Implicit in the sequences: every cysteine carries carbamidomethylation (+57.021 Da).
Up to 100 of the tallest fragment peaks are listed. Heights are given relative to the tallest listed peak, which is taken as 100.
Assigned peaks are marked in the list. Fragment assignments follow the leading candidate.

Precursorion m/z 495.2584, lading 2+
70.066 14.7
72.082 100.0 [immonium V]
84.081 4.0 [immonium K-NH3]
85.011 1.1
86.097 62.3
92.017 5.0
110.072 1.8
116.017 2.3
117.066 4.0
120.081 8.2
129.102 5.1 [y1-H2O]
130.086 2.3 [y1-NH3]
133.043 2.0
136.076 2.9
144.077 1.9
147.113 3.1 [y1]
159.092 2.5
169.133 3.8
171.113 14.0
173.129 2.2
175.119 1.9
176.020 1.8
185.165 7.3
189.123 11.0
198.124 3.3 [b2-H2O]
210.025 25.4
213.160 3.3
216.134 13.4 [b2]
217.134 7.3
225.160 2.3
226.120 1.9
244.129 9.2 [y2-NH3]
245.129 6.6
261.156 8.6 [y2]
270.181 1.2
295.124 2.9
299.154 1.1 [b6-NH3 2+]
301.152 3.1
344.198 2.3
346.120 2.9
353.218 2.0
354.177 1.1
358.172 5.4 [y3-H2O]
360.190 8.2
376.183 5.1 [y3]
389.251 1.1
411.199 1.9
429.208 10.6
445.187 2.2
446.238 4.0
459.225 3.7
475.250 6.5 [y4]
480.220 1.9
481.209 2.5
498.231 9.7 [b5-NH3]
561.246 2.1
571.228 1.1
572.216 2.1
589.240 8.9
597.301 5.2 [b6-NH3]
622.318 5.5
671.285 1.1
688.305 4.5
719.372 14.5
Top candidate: KSQGNVDNK
Assignment confidence: probable, 90%
Elemental formula: C39H68N14O16
Monoisotopic mass: 988.4938 Da
Explained intensity: 39%
Backbone bonds with an ion: 5 of 8
Source protein: Mortality factor 4-like protein 2 (MORF4L2, Q15014)
Observed mass: 988.502 Da

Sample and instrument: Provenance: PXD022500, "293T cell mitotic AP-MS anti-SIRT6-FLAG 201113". The biological source of the sample is Homo sapiens. Conditions of this sample: strain: HEK293T; material: cells; treatment: paclitaxel (mitotic arrest); time: mitosis; medium: DMEM with 10% fetal bovine serum; extract: anti-FLAG immunoprecipitation, in-gel digest. Protease for the digest: trypsin. MS/MS on Q Exactive HF, fragmentation by HCD.